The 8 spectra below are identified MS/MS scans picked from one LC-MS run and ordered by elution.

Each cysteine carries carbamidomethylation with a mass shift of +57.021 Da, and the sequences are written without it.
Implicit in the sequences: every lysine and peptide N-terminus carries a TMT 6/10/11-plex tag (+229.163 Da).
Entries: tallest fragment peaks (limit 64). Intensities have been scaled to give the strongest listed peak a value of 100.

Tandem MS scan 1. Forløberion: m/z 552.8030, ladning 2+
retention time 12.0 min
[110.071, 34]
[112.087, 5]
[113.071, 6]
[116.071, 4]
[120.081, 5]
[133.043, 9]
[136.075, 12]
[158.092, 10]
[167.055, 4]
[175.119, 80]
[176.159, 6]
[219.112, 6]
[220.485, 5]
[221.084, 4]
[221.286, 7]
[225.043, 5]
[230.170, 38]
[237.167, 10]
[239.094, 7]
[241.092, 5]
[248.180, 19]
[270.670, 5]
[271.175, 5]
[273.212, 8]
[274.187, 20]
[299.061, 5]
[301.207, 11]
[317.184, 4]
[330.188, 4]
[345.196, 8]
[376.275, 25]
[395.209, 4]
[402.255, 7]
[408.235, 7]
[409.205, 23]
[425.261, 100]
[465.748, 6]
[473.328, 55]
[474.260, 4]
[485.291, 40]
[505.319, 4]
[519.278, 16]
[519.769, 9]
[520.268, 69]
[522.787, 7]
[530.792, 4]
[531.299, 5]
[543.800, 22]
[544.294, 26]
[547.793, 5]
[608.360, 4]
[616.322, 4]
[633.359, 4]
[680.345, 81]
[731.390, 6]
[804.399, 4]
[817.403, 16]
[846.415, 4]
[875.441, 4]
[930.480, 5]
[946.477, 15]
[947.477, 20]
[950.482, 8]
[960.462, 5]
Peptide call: ATYDHLR (prob. 0.95)
Theoretical neutral mass: 1103.5926 Da | Mass error: -1.1 ppm | Matched intensity: 51% | Cleavages seen: 5 of 6
Assigned peaks:
175.119 → y1 +R
425.261 → y3 +HL
804.399 → y6 +TYD
301.207 → b1 +A
402.255 → b2 +T
680.345 → b4 +YD
817.403 → b5 +H
409.205 → b5(2+)
930.480 → b6 +L
465.748 → b6(2+)
158.092 → y1-NH3
271.175 → y2-NH3
408.235 → y3-NH3
273.212 → a1
543.800 → p-H2O(2+)
544.294 → p-NH3(2+)
110.071 → H immonium
112.087 → R-NH3 immonium
136.075 → Y immonium
230.170 → cleaved tag

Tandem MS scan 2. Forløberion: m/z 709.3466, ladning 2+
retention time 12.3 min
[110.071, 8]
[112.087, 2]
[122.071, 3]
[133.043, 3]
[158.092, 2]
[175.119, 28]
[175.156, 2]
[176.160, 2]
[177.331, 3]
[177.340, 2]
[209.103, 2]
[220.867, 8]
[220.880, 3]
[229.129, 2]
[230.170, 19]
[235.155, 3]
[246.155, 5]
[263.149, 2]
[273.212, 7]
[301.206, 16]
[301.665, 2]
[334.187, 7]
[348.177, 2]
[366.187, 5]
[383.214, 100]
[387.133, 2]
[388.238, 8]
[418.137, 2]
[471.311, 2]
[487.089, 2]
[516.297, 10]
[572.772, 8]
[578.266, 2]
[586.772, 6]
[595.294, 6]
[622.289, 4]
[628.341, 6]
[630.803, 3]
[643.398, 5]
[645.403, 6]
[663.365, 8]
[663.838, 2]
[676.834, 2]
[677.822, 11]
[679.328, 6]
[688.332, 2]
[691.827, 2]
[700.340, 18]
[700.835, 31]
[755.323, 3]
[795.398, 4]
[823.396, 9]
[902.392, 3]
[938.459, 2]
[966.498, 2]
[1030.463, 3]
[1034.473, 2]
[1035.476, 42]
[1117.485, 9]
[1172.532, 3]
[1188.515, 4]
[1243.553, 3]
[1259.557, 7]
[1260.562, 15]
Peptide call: ASQFCPDHAR (prob. 0.99)
Theoretical neutral mass: 1416.6771 Da | Mass error: +1.1 ppm | Matched intensity: 73% | Cleavages seen: 8 of 9
Assigned peaks:
175.119 → y1 +R
246.155 → y2 +A
383.214 → y3 +H
595.294 → y5 +PD
755.323 → y6 +C
902.392 → y7 +F
1117.485 → y9 +SQ
301.206 → b1 +A
388.238 → b2 +S
516.297 → b3 +Q
663.365 → b4 +F
823.396 → b5 +C
1035.476 → b7 +PD
1172.532 → b8 +H
586.772 → b8(2+)
622.289 → b9(2+) +A
158.092 → y1-NH3
229.129 → y2-NH3
366.187 → y3-NH3
578.266 → y5-NH3
273.212 → a1
795.398 → a5
700.340 → p-H2O(2+)
700.835 → p-NH3(2+)
209.103 → int HA
110.071 → H immonium
112.087 → R-NH3 immonium
133.043 → C(cam) immonium
230.170 → cleaved tag

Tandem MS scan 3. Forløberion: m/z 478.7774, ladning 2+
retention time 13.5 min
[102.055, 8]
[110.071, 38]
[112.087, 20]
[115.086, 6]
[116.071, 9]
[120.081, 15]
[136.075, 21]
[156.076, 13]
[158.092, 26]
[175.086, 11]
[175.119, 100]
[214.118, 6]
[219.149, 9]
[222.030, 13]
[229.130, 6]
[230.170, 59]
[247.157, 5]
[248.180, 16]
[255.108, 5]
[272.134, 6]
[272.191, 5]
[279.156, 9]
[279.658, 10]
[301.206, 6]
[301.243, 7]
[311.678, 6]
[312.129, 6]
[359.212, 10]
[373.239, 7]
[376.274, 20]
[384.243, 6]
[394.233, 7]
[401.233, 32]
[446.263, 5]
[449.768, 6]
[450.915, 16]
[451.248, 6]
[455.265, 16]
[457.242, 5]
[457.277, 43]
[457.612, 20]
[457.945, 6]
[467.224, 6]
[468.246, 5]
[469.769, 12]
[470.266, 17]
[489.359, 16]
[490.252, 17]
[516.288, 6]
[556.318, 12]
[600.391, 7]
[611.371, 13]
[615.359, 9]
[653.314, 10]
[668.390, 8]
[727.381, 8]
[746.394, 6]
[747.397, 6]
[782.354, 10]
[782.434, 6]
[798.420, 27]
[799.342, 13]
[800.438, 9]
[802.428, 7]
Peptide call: GNPLGNR (prob. 0.90)
Theoretical neutral mass: 955.5402 Da | Mass error: +0.0 ppm | Matched intensity: 36% | Cleavages seen: 4 of 6 | Protein match: Dinitrogenase iron-molybdenum cofactor biosynthesis domain-containing protein (DQK91_17265, A0A6P1ZC22) | Protein positions: 144-150
Assigned peaks:
175.119 → y1 +R
556.318 → y5
401.233 → b2 +GN
611.371 → b4 +PL
668.390 → b5 +G
782.434 → b6 +N
158.092 → y1-NH3
272.134 → y2-NH3
373.239 → a2
469.769 → p-H2O(2+)
470.266 → p-NH3(2+)
112.087 → R-NH3 immonium
230.170 → cleaved tag

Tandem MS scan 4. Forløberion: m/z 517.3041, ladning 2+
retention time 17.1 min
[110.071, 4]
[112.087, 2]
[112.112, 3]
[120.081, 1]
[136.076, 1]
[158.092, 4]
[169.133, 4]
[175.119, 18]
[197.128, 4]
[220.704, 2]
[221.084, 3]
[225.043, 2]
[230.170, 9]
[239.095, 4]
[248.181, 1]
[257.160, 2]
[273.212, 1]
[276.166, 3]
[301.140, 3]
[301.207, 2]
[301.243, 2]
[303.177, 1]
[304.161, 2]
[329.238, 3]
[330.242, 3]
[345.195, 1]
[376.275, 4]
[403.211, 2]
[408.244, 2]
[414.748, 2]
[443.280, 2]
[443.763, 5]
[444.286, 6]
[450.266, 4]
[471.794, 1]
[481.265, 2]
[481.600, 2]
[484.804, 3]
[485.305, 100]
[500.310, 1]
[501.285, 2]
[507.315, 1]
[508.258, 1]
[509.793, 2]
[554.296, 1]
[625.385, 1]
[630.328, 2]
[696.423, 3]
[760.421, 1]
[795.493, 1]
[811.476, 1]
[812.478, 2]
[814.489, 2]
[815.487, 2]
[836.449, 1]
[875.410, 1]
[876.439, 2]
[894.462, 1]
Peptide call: AM(+15.99)LQAVR (prob. 0.90)
Theoretical neutral mass: 1032.5953 Da | Mass error: -1.6 ppm | Matched intensity: 58% | Cleavages seen: 3 of 6 | Protein match: Type I-C CRISPR-associated protein Cas8c/Csd1 (cas8c, A0ABX6NI11) | Protein positions: 325-331
Assigned peaks:
175.119 → y1 +R
301.207 → b1 +A
760.421 → b5
158.092 → y1-NH3
257.160 → y2-NH3
625.385 → b4-CH4SO
696.423 → b5-CH4SO
795.493 → b6-CH4SO
273.212 → a1
485.305 → p-CH4SO(2+)
112.087 → R-NH3 immonium
230.170 → cleaved tag

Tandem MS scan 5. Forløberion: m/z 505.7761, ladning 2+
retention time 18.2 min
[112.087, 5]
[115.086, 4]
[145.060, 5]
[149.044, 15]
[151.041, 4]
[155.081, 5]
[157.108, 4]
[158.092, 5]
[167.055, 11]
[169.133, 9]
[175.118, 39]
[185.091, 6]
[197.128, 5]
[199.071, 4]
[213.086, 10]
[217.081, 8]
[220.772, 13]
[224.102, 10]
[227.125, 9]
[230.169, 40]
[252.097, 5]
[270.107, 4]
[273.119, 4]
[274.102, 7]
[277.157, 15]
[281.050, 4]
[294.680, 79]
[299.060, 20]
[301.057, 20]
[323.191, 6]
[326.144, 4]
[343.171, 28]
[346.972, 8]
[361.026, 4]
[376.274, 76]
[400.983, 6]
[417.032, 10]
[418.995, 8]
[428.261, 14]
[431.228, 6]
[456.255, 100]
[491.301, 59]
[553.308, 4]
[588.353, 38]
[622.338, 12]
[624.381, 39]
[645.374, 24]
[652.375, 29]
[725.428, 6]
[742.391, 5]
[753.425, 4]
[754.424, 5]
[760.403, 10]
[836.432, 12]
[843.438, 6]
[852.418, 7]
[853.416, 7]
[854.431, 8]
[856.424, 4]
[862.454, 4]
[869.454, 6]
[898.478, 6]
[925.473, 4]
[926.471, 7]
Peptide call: SFSAVDR (prob. 0.90)
Theoretical neutral mass: 1009.5395 Da | Mass error: -1.9 ppm | Matched intensity: 13% | Cleavages seen: 2 of 6
Assigned peaks:
175.118 → y1 +R
622.338 → b4
836.432 → b6 +VD
157.108 → y1-H2O
158.092 → y1-NH3
273.119 → y2-NH3
112.087 → R-NH3 immonium
230.169 → cleaved tag

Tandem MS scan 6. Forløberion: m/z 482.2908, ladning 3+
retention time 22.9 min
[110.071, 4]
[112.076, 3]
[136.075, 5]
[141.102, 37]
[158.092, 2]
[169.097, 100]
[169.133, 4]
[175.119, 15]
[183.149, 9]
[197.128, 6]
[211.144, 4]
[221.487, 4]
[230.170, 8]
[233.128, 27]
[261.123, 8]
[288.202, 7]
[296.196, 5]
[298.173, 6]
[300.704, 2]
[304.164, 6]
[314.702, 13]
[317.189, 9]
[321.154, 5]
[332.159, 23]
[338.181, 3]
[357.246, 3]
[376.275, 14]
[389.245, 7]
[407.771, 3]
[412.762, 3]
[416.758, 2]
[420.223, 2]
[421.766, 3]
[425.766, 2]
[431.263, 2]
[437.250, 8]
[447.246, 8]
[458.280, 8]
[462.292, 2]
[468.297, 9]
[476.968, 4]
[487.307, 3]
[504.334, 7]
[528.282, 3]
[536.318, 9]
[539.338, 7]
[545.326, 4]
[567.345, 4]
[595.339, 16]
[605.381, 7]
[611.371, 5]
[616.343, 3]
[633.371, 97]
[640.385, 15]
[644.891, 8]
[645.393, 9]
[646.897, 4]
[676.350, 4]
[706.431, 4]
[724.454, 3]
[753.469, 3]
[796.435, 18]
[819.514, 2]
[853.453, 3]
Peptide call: VEHPLTYK (prob. 0.90)
Theoretical neutral mass: 1443.8491 Da | Mass error: +1.0 ppm | Matched intensity: 15% | Cleavages seen: 6 of 7 | Protein match: Acetolactate synthase (ilvB, A0A6P1ZJL3) | Protein positions: 356-363
Assigned peaks:
376.275 → y1 +K
539.338 → y2 +Y
640.385 → y3 +T
753.469 → y4 +L
425.766 → y5(2+) +P
458.280 → b2 +VE
595.339 → b3 +H
298.173 → b3(2+)
416.758 → y5-H2O(2+)
567.345 → a3
110.071 → H immonium
136.075 → Y immonium
230.170 → cleaved tag

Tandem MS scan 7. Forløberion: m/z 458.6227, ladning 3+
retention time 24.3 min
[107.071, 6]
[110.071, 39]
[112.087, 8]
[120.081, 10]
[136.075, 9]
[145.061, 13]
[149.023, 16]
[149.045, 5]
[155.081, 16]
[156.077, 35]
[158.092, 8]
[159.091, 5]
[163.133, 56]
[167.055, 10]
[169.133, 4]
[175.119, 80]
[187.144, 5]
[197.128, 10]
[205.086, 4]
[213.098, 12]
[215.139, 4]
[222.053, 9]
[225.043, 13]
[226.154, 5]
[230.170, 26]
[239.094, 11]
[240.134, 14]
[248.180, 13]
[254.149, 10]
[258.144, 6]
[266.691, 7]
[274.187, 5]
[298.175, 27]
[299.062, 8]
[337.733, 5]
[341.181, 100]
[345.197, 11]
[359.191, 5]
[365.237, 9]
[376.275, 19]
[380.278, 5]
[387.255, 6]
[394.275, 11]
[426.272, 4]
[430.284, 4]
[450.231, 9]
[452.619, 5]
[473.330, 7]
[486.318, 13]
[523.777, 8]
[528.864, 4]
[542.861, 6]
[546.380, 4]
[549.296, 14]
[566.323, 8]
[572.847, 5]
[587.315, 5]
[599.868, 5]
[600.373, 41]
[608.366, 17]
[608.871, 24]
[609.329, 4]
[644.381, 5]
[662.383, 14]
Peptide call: SKLPSLDR (prob. 0.95)
Theoretical neutral mass: 1372.8444 Da | Mass error: +1.4 ppm | Matched intensity: 23% | Cleavages seen: 5 of 7 | Protein match: ABC transporter ATP-binding protein (DQK91_04925, A0A6P1ZK92) | Protein positions: 455-462
Assigned peaks:
175.119 → y1 +R
587.315 → y5
337.733 → b2(2+) +SK
394.275 → b3(2+) +L
486.318 → b5(2+) +PS
542.861 → b6(2+) +L
600.373 → b7(2+) +D
158.092 → y1-NH3
452.619 → p-H2O(3+)
112.087 → R-NH3 immonium
230.170 → cleaved tag

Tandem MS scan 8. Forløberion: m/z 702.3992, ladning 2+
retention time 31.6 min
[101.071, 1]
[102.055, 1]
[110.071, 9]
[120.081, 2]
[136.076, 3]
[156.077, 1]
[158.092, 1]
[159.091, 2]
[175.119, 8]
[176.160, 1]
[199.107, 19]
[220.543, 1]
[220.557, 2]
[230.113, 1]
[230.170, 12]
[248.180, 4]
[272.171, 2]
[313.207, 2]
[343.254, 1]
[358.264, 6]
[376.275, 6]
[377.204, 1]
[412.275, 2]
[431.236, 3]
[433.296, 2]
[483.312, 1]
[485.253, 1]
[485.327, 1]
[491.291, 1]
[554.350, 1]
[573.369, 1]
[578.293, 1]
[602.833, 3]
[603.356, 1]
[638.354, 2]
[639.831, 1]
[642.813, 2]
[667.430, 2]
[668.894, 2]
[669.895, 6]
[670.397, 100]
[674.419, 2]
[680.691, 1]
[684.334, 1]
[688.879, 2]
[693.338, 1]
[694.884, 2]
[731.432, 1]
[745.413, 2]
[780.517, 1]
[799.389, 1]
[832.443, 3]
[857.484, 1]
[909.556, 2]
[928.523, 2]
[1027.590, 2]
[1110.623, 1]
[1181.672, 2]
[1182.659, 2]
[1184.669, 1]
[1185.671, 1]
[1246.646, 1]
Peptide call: M(+15.99)VAAILEQQR (prob. 0.90)
Theoretical neutral mass: 1402.7805 Da | Mass error: +2.4 ppm | Matched intensity: 56% | Cleavages seen: 6 of 9
Assigned peaks:
175.119 → y1 +R
431.236 → y3 +QQ
857.484 → y7
928.523 → y8 +A
1027.590 → y9 +V
377.204 → b1 +M(+15.99)
731.432 → b5
158.092 → y1-NH3
412.275 → b2-CH4SO
483.312 → b3-CH4SO
554.350 → b4-CH4SO
667.430 → b5-CH4SO
780.517 → b6-CH4SO
909.556 → b7-CH4SO
670.397 → p-CH4SO(2+)
101.071 → Q immonium
102.055 → E immonium
230.170 → cleaved tag

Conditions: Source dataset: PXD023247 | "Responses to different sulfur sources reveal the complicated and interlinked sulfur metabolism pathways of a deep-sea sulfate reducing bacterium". This one is from Oceanidesulfovibrio marinus. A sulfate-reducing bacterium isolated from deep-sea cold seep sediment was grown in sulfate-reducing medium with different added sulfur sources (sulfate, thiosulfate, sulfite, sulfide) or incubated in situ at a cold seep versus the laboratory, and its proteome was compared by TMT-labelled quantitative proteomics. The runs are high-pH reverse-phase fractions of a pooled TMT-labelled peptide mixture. Recorded for this sample: run type: fraction series; strain: CS1; material: cells. The peptides result from digestion with trypsin. For these measurements the instrument was Q Exactive Plus and fragmentation was done by HCD.